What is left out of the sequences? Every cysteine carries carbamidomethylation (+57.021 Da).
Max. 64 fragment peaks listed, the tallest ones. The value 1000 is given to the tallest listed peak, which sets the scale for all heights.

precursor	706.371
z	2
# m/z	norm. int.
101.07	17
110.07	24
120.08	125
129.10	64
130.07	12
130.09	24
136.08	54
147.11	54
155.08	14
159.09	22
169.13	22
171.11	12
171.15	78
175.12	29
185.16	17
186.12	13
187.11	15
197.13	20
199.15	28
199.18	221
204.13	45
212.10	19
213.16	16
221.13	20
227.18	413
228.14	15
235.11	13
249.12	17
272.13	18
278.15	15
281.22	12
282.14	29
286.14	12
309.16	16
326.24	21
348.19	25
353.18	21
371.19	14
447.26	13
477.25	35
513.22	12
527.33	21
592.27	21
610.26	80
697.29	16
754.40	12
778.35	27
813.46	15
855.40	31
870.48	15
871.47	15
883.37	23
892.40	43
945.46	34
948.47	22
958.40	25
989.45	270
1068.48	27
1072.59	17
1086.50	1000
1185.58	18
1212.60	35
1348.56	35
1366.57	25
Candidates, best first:
1) ILVPPNWDSWGK 99%
Modifications: none
Elemental formula: C68H98N16O17
Theoretical neutral mass: 1410.7296 Da
Explained intensity: 72%
Cleavages seen: 9 of 11
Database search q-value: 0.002
Protein: Dynein light intermediate chain (SMACR_06004, A0A8S8ZEQ0)
Location: 309-320
Observed mass: 1410.727 Da
Order not shown by the fragments: S9-W10
Ions assigned: y1-H2O = 129.10 | y1-NH3 = 130.09 | y1 = 147.11 | imm W = 159.09 | int VP-CO = 169.13 | int LV-CO = 185.16 | y2-H2O = 186.12 | y2-NH3 = 187.11 | int VP = 197.13 | a2 = 199.18 | y2 = 204.13 | int PN = 212.10 | int LV = 213.16 | b2 = 227.18 | int PPN = 309.16 | b3 = 326.24 | y4 = 477.25 | y5 = 592.27 | int PPNWD = 610.26 | y6 = 778.35 | y7 = 892.40 | y8 = 989.45 | y9-H2O = 1068.48 | y9 = 1086.50

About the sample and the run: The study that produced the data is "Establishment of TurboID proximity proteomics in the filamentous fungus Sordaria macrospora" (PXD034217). The sample material stems from Sordaria macrospora. Sample conditions: material: mycelium; medium: Sordaria Westergaard's medium with 50 nM biotin and 40 mg/L arginine; time: 4 days growth; treatment: biotin boost 10 µM, 30 min; extract: biotin affinity purification (Strep-Tactin). The digesting enzyme was trypsin. Tandem mass spectra were obtained on Q Exactive HF. Charge deconvolution was applied to those fragments whose charge was readable.